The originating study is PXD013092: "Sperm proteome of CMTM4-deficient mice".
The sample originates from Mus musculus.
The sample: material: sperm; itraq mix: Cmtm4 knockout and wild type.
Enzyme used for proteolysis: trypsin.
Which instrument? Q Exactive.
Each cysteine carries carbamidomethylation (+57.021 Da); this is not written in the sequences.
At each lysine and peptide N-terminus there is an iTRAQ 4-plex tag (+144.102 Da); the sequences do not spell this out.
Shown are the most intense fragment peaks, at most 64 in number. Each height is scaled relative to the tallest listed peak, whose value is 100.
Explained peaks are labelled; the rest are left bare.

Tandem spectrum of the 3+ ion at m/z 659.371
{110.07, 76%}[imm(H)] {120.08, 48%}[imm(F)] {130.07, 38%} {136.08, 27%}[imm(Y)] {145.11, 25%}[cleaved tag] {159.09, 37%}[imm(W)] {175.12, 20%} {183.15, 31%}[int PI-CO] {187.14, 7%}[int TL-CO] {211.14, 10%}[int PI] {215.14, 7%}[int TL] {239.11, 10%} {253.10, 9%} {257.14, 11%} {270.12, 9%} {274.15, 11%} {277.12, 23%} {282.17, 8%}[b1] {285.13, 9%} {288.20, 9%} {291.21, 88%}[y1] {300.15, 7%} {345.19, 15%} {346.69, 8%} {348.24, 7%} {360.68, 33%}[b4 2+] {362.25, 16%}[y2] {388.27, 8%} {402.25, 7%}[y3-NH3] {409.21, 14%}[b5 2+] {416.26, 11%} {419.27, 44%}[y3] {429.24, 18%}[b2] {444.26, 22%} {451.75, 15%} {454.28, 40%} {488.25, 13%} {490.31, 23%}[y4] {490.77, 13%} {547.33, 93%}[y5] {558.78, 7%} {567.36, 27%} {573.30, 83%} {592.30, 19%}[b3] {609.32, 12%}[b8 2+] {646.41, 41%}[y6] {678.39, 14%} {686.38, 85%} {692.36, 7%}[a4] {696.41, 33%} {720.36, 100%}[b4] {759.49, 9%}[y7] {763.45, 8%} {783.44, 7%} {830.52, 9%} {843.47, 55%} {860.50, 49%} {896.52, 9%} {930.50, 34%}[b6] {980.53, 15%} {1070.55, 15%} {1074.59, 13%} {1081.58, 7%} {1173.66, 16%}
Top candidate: HFYQPIWTLVGAGAK
Estimated confidence: confident, 99%
Also possible: n/a
Theoretical neutral mass: 1975.0923 Da; Explained intensity: 52%; Protein's organism: Mus musculus; Precursor neutral mass: 1975.091 Da; Residues whose order the peaks leave open: W7-T8